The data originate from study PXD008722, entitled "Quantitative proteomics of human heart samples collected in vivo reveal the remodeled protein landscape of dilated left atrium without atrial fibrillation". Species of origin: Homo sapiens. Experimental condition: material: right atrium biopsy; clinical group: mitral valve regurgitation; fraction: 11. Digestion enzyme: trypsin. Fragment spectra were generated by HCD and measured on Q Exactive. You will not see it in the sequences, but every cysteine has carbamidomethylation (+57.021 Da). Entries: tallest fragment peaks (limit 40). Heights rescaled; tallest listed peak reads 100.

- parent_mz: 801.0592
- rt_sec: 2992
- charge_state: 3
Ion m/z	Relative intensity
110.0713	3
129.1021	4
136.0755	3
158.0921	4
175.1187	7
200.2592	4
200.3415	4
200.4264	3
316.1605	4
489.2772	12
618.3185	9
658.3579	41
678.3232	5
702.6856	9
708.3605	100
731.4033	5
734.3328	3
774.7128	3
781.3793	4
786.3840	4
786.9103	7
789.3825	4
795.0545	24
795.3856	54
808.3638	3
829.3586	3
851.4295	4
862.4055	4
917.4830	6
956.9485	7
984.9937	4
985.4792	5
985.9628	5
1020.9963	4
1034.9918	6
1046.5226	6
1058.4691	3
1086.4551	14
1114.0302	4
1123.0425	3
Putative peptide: YDHQREQELREWIEGVTGR [99%]
Modified residues: none; Elemental formula: C103H157N33O34; Theoretical neutral mass: 2400.1571 Da; Share of listed intensity explained: 84%; Source protein: Calponin-1 (CNN1, P51911); Position in protein: 26-44; Organism: Homo sapiens; Precursor neutral mass: 2400.156 Da; Order taken from the database: Y1-D2, H3-R5, Q7-E8, L9-R10, G15-V16, T17-G18
Marked peaks:
  175.1187 y1 +R
  489.2772 y5
  618.3185 y6 +E
  731.4033 y7 +I
  917.4830 y8 +W
  1046.5226 y9 +E
  658.3579 y11^2+ +LR
  786.9103 y13^2+ +QE
  851.4295 y14^2+ +E
  708.3605 y17^3+ +HQR
  829.3586 b6
  1086.4551 b8 +QE
  678.3232 b10^2+ +LR
  956.9485 b14^2+
  1034.9918 b16^2+ +GV
  1114.0302 b18^2+ +TG
  158.0921 y1-NH3
  316.1605 y3-NH3
  984.9937 y16-NH3^2+
  734.3328 b11-NH3^2+
  1058.4691 a8
  795.0545 precursor-H2O^3+
  795.3856 precursor-NH3^3+
  110.0713 immonium H
  136.0755 immonium Y